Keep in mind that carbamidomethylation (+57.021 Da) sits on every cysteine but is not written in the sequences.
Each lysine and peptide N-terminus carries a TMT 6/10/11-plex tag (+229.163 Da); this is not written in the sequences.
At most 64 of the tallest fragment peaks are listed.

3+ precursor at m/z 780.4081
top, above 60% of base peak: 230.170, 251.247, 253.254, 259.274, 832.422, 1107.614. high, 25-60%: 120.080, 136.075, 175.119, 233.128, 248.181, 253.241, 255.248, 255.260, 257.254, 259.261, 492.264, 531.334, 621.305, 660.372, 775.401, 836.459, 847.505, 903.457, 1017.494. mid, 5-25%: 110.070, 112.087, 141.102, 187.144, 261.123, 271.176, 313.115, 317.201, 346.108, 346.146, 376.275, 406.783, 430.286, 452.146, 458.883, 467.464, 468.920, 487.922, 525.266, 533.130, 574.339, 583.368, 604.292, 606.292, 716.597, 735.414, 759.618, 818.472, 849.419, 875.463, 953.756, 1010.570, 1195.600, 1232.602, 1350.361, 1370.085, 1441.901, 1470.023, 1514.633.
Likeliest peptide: SLTEDGANTNPYLMTITLR [99%]
Chemical formula: C98[13C]4H168N25[15N]O34S; Precursor error: -0.7 ppm; Explained intensity: 39%; Bonds covered: 12 of 18; From protein: Protocadherin 4 fat (AM593_06666, A0A3L5TS44); Location: 28-46; Taxon: Mytilus galloprovincialis
Fragment matches: 112.087 immonium R-NH3 | 136.075 immonium Y | 175.119 y1 | 230.170 whole tag | 271.176 y2-NH3 | 317.201 b1 | 430.286 b2 | 531.334 b3 | 606.292 int PYLMT | 660.372 b4 | 775.401 b5 | 832.422 b6 | 847.505 y7 | 875.463 a7 | 903.457 b7 | 1010.570 y8 | 1017.494 b8 | 1107.614 y9 | 1232.602 b10

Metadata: The sample material stems from Mytilus galloprovincialis. Recorded for this sample: material: oocytes; multiplexed conditions: seawater control, DMSO 1.5 M, ethylene glycol 1.5 M, each cryoprotectant with flash freezing or monitored slow freezing; fraction: 5. The digestion used trypsin. Measurements were performed with LTQ Orbitrap Elite as the instrument.